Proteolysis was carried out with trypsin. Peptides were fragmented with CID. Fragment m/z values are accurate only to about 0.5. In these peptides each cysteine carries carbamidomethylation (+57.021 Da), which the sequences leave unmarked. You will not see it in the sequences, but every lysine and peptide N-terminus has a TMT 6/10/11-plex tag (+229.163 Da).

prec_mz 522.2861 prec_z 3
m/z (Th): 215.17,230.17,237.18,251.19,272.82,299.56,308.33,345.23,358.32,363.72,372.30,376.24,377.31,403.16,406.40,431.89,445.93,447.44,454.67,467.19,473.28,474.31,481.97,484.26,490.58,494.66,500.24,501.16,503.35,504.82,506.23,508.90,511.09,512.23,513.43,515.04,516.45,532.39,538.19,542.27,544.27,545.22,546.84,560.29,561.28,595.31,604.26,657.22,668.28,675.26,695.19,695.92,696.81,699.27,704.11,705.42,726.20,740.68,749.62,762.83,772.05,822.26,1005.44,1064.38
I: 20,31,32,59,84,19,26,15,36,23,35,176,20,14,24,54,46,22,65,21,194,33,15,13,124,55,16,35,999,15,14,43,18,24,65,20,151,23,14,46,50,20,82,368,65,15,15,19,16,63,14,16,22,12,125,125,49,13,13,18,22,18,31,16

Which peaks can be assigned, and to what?
y2²⁺ = 237.18 | b2²⁺ = 251.19 | b4²⁺ = 372.30 | y1 = 376.24 | y1 isotope = 377.31 | y2 = 473.28 | y2 isotope = 474.31 | b2 = 501.16 | b6²⁺ = 503.35 | parent-H2O³⁺ = 516.45 | y3-H2O = 542.27 | b7²⁺ = 546.84 | y3 = 560.29 | y3 isotope = 561.28 | y4 = 675.26 | b6 = 1005.44

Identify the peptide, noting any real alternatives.
RDNQFDSPK
Confidence: confident, 99%

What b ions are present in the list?
b2, b4, b6 and b7.

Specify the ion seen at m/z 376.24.
m/z 376.24 is labelled y1, which refers to the last residue (K), charge 1+.

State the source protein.
Insulin receptor substrate 4 (IRS4, O14654), residues 1246 to 1254.

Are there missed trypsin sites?
n = 1; after R1.